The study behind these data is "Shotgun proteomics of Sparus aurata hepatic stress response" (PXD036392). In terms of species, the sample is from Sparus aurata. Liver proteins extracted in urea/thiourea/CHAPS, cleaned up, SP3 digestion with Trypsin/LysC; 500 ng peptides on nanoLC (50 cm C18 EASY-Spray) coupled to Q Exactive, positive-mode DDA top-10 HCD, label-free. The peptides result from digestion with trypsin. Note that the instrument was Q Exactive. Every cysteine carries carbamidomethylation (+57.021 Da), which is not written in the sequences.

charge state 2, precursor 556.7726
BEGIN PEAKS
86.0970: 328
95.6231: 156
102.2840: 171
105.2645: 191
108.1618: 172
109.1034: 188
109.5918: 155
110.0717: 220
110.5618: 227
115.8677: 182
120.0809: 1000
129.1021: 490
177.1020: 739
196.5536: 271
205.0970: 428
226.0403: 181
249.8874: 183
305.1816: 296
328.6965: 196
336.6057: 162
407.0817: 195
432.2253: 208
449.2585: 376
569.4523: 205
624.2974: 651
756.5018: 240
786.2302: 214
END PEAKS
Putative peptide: GFGNIGFDTGK, 90%
Elemental formula: C50H73N13O16
Error: +0.7 ppm
Order not shown by the fragments: G1-F2, G3-I5, G6-D8, T9-K11
Fragment ions:
y3: 305.18
y6: 624.30
b2: 205.10
y1-H2O: 129.10
a2: 177.10
internal FGNI: 432.23
immonium L/I: 86.10
immonium F: 120.08